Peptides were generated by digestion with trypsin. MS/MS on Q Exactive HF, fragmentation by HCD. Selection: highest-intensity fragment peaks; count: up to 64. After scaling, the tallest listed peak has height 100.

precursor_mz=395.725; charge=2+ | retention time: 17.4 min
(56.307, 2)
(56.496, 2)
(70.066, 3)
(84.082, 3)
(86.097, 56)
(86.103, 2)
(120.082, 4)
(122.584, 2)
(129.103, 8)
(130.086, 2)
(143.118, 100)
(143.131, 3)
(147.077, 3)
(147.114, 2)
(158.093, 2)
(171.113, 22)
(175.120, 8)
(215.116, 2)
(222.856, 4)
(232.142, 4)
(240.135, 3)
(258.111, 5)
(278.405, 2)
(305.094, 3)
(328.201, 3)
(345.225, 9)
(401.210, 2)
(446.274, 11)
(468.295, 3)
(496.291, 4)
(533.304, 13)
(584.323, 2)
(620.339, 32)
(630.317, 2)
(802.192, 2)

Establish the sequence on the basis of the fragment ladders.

With m/z 395.725 and charge 2+, the precursor has a neutral mass of 789.435 Da.

y series, C-terminal end first, starting from the mass of water plus a proton (19.018):
y1 175.120: +156.102 = R
y2 232.142: +57.022 = G
y3 345.225: +113.083 = L/I
y4 446.274: +101.049 = T
y5 533.304: +87.030 = S
y6 620.339: +87.035 = S
The whole peptide (MH+) lies 170.10 above the last y ion, matching possibly A + V, or G + L/I (order not shown)

These singly charged ions give only part of the sequence: [170.10]SSTLGR. L = Leu or Ile.

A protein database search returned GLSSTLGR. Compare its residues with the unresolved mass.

The gap of 170.10 is GL, calculated 170.106.
Calculated mass 789.434 Da; observed 789.435 Da.

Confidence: secure
Annotated peaks:
175.120 y_1
232.142 y_2
345.225 y_3
446.274 y_4
533.304 y_5
620.339 y_6
171.113 b_2
158.093 y_1-NH3
215.116 y_2-NH3
328.201 y_3-NH3
240.135 b_3-H2O
143.118 a_2
86.097 Imm-L/I